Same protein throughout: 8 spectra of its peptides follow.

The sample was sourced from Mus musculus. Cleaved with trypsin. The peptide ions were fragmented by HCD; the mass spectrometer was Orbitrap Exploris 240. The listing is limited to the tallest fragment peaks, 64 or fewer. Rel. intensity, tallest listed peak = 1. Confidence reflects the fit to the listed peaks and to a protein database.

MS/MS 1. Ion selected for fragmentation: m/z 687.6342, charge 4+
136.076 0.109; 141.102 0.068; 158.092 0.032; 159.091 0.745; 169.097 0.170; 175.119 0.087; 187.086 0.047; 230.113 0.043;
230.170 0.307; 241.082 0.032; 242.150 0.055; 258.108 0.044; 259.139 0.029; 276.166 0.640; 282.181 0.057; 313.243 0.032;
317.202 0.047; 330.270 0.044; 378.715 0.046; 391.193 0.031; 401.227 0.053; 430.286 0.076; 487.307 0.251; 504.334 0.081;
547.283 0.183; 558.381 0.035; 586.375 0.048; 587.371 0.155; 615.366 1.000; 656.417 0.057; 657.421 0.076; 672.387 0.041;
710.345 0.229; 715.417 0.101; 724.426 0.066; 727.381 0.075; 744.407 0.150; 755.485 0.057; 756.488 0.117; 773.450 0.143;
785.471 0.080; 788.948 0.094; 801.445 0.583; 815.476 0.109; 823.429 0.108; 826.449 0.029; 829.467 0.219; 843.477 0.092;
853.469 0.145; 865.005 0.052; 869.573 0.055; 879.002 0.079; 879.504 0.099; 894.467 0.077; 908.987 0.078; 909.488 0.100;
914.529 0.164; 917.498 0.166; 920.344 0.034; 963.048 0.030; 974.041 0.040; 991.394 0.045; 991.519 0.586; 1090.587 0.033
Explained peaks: y1 at 175.119 | y2 at 276.166 | y3 at 391.193 | y5 at 547.283 | y6 at 710.345 | y7 at 823.429 | y8 at 894.467 | y9 at 991.519 | y10 at 1090.587 | y11^2 at 724.426 | y12^2 at 788.948 | y13^2 at 853.469 | y14^2 at 917.498 | y15^2 at 974.041 | b1 at 317.202 | b2 at 430.286 | b3 at 487.307 | b4 at 615.366 | b5 at 801.445 | b6 at 914.529 | b10^2 at 829.467 | b11^2 at 879.002 | b13^2 at 963.048 | y1-17 at 158.092 | y2-17 at 259.139 | y11-18^2 at 715.417 | y14-17^2 at 908.987 | a4 at 587.371 | a5 at 773.450 | int(PA-28) at 141.102 | int(PA) at 169.097 | int(QE-28) at 230.113 | int(LQ) at 242.150 | int(QE) at 258.108 | int(PAI) at 282.181 | int(EK[TMT6plex]V) at 586.375 | int(QEEK[TMT6plex]) at 744.407 | imm(Y) at 136.076 | imm(W) at 159.091 | cleaved tag at 230.170 | b11^2 13C at 879.504 | y14-17^2 13C at 909.488
ID: [TMT6plex]-SLGQWLQEEK[TMT6plex]VPAIYGVDTR
Probability: 0.99

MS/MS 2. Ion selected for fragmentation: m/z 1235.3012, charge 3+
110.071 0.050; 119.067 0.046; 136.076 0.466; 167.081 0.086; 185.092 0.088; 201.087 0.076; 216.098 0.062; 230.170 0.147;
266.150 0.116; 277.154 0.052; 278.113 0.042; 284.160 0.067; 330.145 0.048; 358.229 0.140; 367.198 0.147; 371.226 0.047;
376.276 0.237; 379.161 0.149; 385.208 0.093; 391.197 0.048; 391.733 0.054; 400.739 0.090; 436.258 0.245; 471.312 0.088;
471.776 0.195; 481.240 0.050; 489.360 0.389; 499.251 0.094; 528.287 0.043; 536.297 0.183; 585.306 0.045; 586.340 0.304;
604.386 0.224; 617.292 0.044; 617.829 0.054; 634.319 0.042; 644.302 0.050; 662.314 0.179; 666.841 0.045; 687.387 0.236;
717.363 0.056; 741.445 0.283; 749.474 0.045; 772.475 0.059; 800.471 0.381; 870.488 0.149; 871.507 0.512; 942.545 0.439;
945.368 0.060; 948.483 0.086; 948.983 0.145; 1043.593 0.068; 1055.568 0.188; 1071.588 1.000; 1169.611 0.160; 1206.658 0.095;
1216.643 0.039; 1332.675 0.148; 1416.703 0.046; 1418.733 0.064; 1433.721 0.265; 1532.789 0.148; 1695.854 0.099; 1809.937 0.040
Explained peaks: y1 at 376.276 | y2 at 489.360 | y3 at 604.386 | y4 at 741.445 | y4^2 at 371.226 | y5 at 870.488 | y7 at 1055.568 | y7^2 at 528.287 | y8 at 1169.611 | y8^2 at 585.306 | y9 at 1332.675 | y9^2 at 666.841 | y10 at 1433.721 | y10^2 at 717.363 | y11 at 1532.789 | y12 at 1695.854 | b1 at 358.229 | b2 at 471.312 | b3 at 586.340 | b4 at 687.387 | b5 at 800.471 | b6 at 871.507 | b7 at 942.545 | b8 at 1071.588 | b11 at 1418.733 | y10-17 at 1416.703 | b9-18 at 1216.643 | a5 at 772.475 | a8 at 1043.593 | int(PS-18) at 167.081 | int(PS) at 185.092 | int(AE) at 201.087 | int(TN) at 216.098 | int(PSV-18) at 266.150 | int(YL) at 277.154 | int(NY) at 278.113 | int(PSV) at 284.160 | int(TNY) at 379.161 | int(LAAE) at 385.208 | int(NYL) at 391.197 | int(PSVTN) at 499.251 | int(PSVTNY) at 662.314 | imm(H) at 110.071 | imm(Y) at 136.076 | cleaved tag at 230.170
ID: [TMT6plex]-QIDTLAAEYPSVTNYLYVTYNGQEHDIK[TMT6plex]
Probability: 0.99

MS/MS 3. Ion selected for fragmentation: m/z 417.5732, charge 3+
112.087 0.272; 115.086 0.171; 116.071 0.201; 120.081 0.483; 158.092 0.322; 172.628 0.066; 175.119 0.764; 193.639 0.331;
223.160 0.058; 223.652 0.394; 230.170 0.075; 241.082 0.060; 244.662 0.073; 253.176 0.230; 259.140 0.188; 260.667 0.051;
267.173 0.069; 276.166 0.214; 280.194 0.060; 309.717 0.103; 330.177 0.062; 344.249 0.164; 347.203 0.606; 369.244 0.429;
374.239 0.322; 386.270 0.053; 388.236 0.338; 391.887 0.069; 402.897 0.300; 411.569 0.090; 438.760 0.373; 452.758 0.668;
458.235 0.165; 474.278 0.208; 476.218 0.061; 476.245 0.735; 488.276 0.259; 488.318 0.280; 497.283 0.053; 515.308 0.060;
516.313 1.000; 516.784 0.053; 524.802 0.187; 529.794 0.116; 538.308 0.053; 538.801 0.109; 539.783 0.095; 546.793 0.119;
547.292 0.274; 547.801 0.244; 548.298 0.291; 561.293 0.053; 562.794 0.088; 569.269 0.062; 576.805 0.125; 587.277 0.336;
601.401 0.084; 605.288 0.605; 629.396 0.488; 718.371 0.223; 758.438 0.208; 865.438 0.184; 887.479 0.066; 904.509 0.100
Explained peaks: y1 at 175.119 | y2 at 276.166 | y3 at 347.203 | y4 at 476.245 | y5 at 605.288 | y6 at 718.371 | y7 at 865.438 | b1 at 386.270 | b1^2 at 193.639 | b2^2 at 267.173 | b4^2 at 388.236 | b5 at 904.509 | b5^2 at 452.758 | b6^2 at 488.276 | b7^2 at 538.801 | y1-17 at 158.092 | y2-17 at 259.140 | y3-17 at 330.177 | y4-18 at 458.235 | y5-18 at 587.277 | b2-17 at 516.313 | b3-17 at 629.396 | b4-17 at 758.438 | b5-17 at 887.479 | b7-18^2 at 529.794 | parent-18^3 at 411.569 | imm(R-17) at 112.087 | imm(F) at 120.081 | cleaved tag at 230.170
ID: [TMT6plex]-RFLEEATR
Probability: 0.99

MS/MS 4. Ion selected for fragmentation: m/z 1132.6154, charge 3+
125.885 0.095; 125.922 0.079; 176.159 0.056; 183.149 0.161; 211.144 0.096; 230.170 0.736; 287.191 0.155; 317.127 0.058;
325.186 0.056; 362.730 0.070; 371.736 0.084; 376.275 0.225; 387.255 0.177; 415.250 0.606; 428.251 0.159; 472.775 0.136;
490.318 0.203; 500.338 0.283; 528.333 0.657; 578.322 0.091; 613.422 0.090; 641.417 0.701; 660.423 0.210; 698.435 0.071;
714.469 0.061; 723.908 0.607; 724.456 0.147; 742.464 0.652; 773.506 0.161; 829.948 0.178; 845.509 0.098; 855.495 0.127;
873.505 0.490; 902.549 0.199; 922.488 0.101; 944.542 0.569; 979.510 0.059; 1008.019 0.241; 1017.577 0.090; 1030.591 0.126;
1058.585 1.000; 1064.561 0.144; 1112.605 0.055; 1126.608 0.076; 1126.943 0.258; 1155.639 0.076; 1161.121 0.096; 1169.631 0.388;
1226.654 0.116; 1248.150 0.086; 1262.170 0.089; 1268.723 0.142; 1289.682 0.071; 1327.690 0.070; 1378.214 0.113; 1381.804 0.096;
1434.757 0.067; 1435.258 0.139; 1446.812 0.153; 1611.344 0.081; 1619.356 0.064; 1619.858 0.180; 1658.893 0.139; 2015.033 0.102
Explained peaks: y1 at 376.275 | y2 at 490.318 | y4 at 660.423 | y5 at 773.506 | y5^2 at 387.255 | y6 at 902.549 | y7 at 1017.577 | y11 at 1446.812 | y11^2 at 723.908 | y13 at 1658.893 | y13^2 at 829.948 | y16^2 at 922.488 | y17^2 at 979.510 | y18 at 2015.033 | y18^2 at 1008.019 | y19^2 at 1064.561 | y21^2 at 1169.631 | y22^2 at 1226.654 | y23^2 at 1262.170 | y24^2 at 1327.690 | y25^2 at 1378.214 | y26^2 at 1434.757 | b1 at 287.191 | b2 at 415.250 | b3 at 528.333 | b4 at 641.417 | b5 at 742.464 | b6 at 873.505 | b7 at 944.542 | b8 at 1058.585 | b9 at 1155.639 | b10 at 1268.723 | b11 at 1381.804 | y21-17^2 at 1161.121 | b5-18 at 724.456 | b6-18 at 855.495 | a3 at 500.338 | a4 at 613.422 | a5 at 714.469 | a6 at 845.509 | a8 at 1030.591 | parent-18^3 at 1126.608 | parent-17^3 at 1126.943 | int(PI-28) at 183.149 | int(PI) at 211.144 | int(MAN) at 317.127 | int(NPI) at 325.186 | cleaved tag at 230.170 | y26^2 13C at 1435.258
ID: [TMT6plex]-GQILTMANPIIGNGGAPDTTARDELGLNK[TMT6plex]
Probability: 0.99

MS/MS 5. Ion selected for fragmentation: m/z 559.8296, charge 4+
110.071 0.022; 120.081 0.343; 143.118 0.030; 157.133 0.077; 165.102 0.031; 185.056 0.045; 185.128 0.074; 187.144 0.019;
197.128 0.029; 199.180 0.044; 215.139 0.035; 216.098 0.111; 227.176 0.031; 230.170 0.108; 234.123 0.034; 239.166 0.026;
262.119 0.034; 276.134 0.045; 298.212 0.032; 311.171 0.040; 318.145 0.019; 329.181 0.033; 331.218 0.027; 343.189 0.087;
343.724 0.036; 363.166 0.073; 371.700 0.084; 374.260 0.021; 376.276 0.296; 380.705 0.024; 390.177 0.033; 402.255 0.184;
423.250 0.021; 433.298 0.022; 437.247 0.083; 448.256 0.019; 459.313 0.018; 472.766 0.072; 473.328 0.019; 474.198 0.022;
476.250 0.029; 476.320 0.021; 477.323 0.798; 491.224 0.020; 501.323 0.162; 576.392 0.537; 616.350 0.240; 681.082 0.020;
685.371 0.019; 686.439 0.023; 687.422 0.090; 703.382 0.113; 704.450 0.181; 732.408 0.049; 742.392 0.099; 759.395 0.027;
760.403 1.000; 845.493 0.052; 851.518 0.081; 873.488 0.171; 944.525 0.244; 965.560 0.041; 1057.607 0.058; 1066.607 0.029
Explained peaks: y1 at 376.276 | y2 at 477.323 | y2^2 at 239.166 | y3 at 576.392 | y4 at 704.450 | y5 at 851.518 | y6 at 965.560 | y7 at 1066.607 | b1 at 331.218 | b2 at 402.255 | b3 at 501.323 | b4 at 616.350 | b5 at 703.382 | b6 at 760.403 | b7 at 873.488 | b8 at 944.525 | b9 at 1057.607 | y2-18 at 459.313 | y4-18 at 686.439 | y4-17 at 687.422 | y4-18^2 at 343.724 | b5-18 at 685.371 | b6-18 at 742.392 | a2 at 374.260 | a3 at 473.328 | a6 at 732.408 | a7 at 845.493 | int(IA-28) at 157.133 | int(IA) at 185.128 | int(LT-28) at 187.144 | int(LT-18) at 197.128 | int(LL-28) at 199.180 | int(LT) at 215.139 | int(TN) at 216.098 | int(LL) at 227.176 | int(NF-28) at 234.123 | int(NF) at 262.119 | int(FQ) at 276.134 | int(IAL) at 298.212 | int(LTN-18) at 311.171 | int(LTN) at 329.181 | int(TNF) at 363.166 | int(NFQ) at 390.177 | int(LTNF) at 476.250 | int(TNFQ) at 491.224 | imm(F) at 120.081 | cleaved tag at 230.170
ID: [TMT6plex]-TAVDSGIALLTNFQVTK[TMT6plex]
Probability: 0.99

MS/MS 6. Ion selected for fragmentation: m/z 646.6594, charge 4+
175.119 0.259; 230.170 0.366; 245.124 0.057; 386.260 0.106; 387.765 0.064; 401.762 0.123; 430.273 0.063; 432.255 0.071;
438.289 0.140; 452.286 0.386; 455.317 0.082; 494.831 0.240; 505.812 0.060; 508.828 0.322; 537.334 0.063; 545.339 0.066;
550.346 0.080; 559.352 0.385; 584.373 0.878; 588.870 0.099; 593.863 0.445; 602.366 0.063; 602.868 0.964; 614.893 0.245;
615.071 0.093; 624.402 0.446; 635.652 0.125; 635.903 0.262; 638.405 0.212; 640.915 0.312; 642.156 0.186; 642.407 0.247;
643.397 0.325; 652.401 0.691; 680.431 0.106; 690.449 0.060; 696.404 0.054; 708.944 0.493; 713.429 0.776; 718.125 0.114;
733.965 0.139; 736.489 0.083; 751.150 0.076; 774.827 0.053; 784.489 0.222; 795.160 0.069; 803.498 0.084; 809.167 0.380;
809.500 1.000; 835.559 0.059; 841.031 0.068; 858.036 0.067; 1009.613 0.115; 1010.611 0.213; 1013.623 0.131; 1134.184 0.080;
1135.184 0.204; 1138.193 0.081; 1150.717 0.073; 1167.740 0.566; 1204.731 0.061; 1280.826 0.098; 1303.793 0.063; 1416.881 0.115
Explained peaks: y1 at 175.119 | y4 at 432.255 | y5 at 545.339 | y7 at 713.429 | y9 at 1167.740 | y9^2 at 584.373 | y10 at 1280.826 | y10^2 at 640.915 | y11^2 at 690.449 | y12^2 at 733.965 | y13^2 at 784.489 | y14^2 at 841.031 | b4^2 at 401.762 | b5^2 at 452.286 | b6^2 at 508.828 | b7^2 at 559.352 | b8 at 1204.731 | b8^2 at 602.868 | b9 at 1303.793 | b9^2 at 652.401 | b10 at 1416.881 | b10^2 at 708.944 | b12^3 at 624.402 | b14^3 at 680.431 | b15^3 at 718.125 | b16^3 at 751.150 | b17^3 at 774.827 | y2-17 at 245.124 | y7-17 at 696.404 | y9-17 at 1150.717 | b7-18^2 at 550.346 | b8-18^2 at 593.863 | b9-18^2 at 643.397 | parent-18^4 at 642.156 | parent-17^4 at 642.407 | int(PK[TMT6plex]) at 455.317 | int(PK[TMT6plex]PAL) at 736.489 | int(PK[TMT6plex]PALV) at 835.559 | cleaved tag at 230.170
ID: [TMT6plex]-GK[TMT6plex]GTTITSVLPK[TMT6plex]PALVASR
Probability: 0.99

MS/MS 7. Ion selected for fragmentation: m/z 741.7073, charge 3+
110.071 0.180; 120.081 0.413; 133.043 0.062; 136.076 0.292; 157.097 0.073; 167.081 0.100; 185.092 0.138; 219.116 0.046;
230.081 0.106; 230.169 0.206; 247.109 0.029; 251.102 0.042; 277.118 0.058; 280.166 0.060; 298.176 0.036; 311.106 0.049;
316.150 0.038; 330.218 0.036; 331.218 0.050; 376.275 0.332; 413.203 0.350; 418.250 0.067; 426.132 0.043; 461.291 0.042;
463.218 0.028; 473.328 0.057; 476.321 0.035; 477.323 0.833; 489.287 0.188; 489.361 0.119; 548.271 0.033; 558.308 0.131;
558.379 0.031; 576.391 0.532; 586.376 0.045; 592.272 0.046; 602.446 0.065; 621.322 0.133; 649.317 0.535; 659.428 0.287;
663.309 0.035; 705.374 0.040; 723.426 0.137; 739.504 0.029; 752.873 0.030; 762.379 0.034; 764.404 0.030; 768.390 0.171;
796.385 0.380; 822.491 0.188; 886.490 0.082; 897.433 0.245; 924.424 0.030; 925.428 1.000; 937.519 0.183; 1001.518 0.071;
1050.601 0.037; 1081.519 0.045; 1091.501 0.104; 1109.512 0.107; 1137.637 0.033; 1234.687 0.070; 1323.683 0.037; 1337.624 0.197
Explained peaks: y1 at 376.275 | y2 at 477.323 | y3 at 576.391 | y4 at 723.426 | y5 at 886.490 | y6 at 1001.518 | b1 at 331.218 | b2 at 418.250 | b3 at 489.287 | b4 at 649.317 | b5 at 796.385 | b6 at 925.428 | b8 at 1109.512 | b10 at 1337.624 | y3-18 at 558.379 | y4-64 at 659.428 | y5-64 at 822.491 | y6-64 at 937.519 | y7-64 at 1050.601 | y8-64 at 1137.637 | y9-64 at 1234.687 | b8-18 at 1091.501 | a3 at 461.291 | a4 at 621.322 | a5 at 768.390 | a6 at 897.433 | a8 at 1081.519 | int(PS-28) at 157.097 | int(PS-18) at 167.081 | int(PS) at 185.092 | int(M[Oxidation]V-28) at 219.116 | int(M[Oxidation]V) at 247.109 | int(FE) at 277.118 | int(PSL-18) at 280.166 | int(PSL) at 298.176 | int(YM[Oxidation]) at 311.106 | int(SLD) at 316.150 | int(PSLD) at 413.203 | int(DYM[Oxidation]) at 426.132 | imm(F) at 120.081 | imm(C(cam)) at 133.043 | imm(Y) at 136.076 | cleaved tag at 230.169
ID: [TMT6plex]-TSAC[Carbamidomethyl]FEPSLDYM[Oxidation]VTK[TMT6plex]
Probability: 0.99

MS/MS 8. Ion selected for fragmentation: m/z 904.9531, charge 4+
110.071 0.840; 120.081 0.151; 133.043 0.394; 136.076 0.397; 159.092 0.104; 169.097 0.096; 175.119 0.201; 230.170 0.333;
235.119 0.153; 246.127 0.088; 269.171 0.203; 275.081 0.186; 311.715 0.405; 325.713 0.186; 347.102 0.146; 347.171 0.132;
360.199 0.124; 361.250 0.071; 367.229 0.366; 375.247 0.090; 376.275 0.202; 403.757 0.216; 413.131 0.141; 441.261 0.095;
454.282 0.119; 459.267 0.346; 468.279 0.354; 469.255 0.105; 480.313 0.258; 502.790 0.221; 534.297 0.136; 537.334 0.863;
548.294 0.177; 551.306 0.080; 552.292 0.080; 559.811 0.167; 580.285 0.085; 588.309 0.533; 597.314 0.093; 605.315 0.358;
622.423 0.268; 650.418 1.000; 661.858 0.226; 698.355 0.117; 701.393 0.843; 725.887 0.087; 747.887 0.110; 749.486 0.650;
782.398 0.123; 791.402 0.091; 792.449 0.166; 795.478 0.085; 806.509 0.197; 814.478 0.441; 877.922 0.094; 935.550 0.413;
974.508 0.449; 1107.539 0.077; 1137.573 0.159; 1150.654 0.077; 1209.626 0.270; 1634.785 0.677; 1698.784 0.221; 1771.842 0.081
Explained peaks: y1 at 175.119 | y3 at 360.199 | y4 at 459.267 | y5 at 588.309 | y6 at 701.393 | y7 at 814.478 | y8 at 974.508 | y9 at 1137.573 | y14 at 1698.784 | b1 at 367.229 | b2 at 480.313 | b3 at 537.334 | b3^2 at 269.171 | b4 at 650.418 | b4^2 at 325.713 | b5 at 749.486 | b5^2 at 375.247 | b6 at 806.509 | b6^2 at 403.757 | b7 at 935.550 | b7^2 at 468.279 | b8^2 at 548.294 | b9 at 1209.626 | b9^2 at 605.315 | b10^2 at 661.858 | b11^2 at 725.887 | y14-64 at 1634.785 | y15-64 at 1771.842 | a4 at 622.423 | int(HP) at 235.119 | int(C[Carbamidomethyl]N) at 275.081 | int(GEC[Carbamidomethyl]) at 347.102 | int(QFA) at 347.171 | int(FALH) at 469.255 | imm(H) at 110.071 | imm(F) at 120.081 | imm(C(cam)) at 133.043 | imm(Y) at 136.076 | cleaved tag at 230.170
ID: [TMT6plex]-HLGIVGEC[Carbamidomethyl]NIQFALHPTSM[Oxidation]EYC[Carbamidomethyl]IIEVNAR
Probability: 0.99

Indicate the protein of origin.
Carbamoyl-phosphate synthase [ammonia], mitochondrial (Cps1, Q8C196).

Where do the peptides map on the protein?
GQILTMANPIIGNGGAPDTTARDELGLNK (91-119), SLGQWLQEEKVPAIYGVDTR (148-167), GKGTTITSVLPKPALVASR (401-419), HLGIVGECNIQFALHPTSMEYCIIEVNAR (690-718), TSACFEPSLDYMVTK (758-772), QIDTLAAEYPSVTNYLYVTYNGQEHDIK (943-970), RFLEEATR (1150-1157), TAVDSGIALLTNFQVTK (1455-1471).

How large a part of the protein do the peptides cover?
The sequence coverage is 165 of 1500 residues, equal to 11%.